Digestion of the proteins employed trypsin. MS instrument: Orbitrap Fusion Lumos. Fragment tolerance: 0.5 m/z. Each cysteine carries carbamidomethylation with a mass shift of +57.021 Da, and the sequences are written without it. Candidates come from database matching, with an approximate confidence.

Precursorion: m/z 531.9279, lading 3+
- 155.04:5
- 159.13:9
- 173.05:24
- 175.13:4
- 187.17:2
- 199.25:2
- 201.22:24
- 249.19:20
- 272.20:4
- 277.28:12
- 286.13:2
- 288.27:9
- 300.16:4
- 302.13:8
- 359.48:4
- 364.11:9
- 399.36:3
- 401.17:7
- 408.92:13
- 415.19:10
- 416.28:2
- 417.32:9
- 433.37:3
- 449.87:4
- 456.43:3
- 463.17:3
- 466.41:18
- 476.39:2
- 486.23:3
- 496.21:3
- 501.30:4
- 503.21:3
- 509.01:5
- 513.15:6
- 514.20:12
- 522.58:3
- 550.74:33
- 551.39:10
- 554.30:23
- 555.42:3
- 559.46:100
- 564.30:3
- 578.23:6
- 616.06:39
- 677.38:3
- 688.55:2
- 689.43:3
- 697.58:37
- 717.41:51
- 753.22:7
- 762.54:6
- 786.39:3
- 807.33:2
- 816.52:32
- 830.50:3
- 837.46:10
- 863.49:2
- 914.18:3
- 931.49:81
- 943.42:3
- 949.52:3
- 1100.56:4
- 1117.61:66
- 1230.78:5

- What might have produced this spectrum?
  1. AEYLWDVYHELR 99%

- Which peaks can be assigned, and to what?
  m/z 559.46: y8++
m/z 931.49: y7+
m/z 1117.61: y8+
m/z 717.41: y5+
m/z 616.06: y9++
m/z 697.58: y10++
m/z 816.52: y6+
m/z 173.05: a2+
m/z 201.22: b2+
m/z 554.30: y4+
m/z 466.41: y7++
m/z 408.92: y6++
m/z 288.27: y2+
m/z 417.32: y3+
m/z 364.11: b3+
m/z 159.13: immonium W
m/z 1230.78: y9+
m/z 1100.56: y8-NH3+
m/z 175.13: y1+
m/z 399.36: y3-H2O+
m/z 555.42: y4+ M+1

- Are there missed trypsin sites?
  No.

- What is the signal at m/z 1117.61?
  The peak at m/z 1117.61 comes from y8+, that is, the last 8 residues (WDVYHELR), charge 1+.

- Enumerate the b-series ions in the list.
  b2 and b3.

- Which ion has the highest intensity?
  The ion observed at m/z 559.46 is y8++. It represents the last 8 residues (WDVYHELR), charge 2+.